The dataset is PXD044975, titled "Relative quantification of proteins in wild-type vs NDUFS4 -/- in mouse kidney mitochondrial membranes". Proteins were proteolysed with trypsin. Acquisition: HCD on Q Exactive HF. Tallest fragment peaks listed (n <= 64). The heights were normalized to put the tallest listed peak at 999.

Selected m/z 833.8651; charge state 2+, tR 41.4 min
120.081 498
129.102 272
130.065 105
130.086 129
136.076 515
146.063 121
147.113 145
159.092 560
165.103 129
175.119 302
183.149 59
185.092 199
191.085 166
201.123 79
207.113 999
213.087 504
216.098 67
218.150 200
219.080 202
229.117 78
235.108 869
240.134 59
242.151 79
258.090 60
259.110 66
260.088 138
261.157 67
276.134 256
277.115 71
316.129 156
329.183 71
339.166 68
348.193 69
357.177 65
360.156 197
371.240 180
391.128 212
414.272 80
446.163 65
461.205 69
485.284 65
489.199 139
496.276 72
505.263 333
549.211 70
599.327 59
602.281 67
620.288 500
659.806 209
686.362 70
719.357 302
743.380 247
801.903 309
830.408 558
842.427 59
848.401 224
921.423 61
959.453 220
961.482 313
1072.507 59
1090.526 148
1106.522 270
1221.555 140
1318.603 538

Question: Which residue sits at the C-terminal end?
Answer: K, that is, lysine.

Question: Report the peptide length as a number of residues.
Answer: The peptide has 15 residues.

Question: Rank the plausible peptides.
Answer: MSGDWELEVN(deam)GTEAK 99%

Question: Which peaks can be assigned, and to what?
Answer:
y1-H2O 129.102
y1-NH3 130.086
y1 147.113
imm W 159.092
a2 191.085
y2-NH3 201.123
y2 218.150
b2 219.080
b3-H2O 258.090
internal SGD 260.088
y3-H2O 329.183
b4 391.128
y5 505.263
y6-H2O 602.281
y6 620.288
y7 719.357
y8 848.401
y9 961.482
y10-H2O 1072.507
y10 1090.526

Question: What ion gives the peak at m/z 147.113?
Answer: Identity of m/z 147.113: y1 - the last residue (K), charge 1+.

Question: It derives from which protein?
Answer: Complement component 1 Q subcomponent-binding protein, mitochondrial (C1qbp, O35658), residues 102 to 116.